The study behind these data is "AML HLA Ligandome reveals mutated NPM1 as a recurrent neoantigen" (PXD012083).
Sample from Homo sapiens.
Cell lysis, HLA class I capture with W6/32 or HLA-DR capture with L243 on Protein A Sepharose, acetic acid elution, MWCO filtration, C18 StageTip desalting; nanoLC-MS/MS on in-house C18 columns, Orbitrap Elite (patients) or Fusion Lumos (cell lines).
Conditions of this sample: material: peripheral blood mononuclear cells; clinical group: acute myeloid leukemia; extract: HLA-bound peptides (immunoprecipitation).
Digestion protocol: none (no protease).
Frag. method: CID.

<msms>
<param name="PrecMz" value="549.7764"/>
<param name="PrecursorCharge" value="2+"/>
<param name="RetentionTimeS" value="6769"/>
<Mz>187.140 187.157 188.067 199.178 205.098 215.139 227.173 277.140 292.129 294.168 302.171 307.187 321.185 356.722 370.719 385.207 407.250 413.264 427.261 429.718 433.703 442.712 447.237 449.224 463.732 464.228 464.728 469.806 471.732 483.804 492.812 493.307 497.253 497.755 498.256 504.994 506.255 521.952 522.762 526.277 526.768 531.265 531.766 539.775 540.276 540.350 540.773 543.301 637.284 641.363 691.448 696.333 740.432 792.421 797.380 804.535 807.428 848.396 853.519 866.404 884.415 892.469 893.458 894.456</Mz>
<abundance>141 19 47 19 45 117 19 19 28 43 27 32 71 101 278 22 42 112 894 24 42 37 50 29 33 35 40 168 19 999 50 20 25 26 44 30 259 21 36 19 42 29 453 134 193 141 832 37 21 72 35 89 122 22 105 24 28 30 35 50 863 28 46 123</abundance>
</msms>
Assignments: 205.10 is y1; 292.13 is y2; 696.33 is y5; 797.38 is y6; 884.42 is y7; 442.71 is y7(2+); 215.14 is b2; 302.17 is b3; 807.43 is b7; 894.46 is b8; 866.40 is y7-H2O; 433.70 is y7-H2O(2+); 385.21 is b4-H2O; 540.77 is precursor-H2O(2+)
Rank 1: TLSTFKESW
Conf.: 99%
PTMs: none | Molecular formula: C51H75N11O16 | Monoisotopic mass: 1097.5393 Da | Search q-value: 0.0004 | Protein match: Transmembrane protein 35B (TMEM35B, Q8NCS4) | Taxon: Homo sapiens | Observed mass: 1097.538 Da | Residues whose order the peaks leave open: T1-L2, F5-E7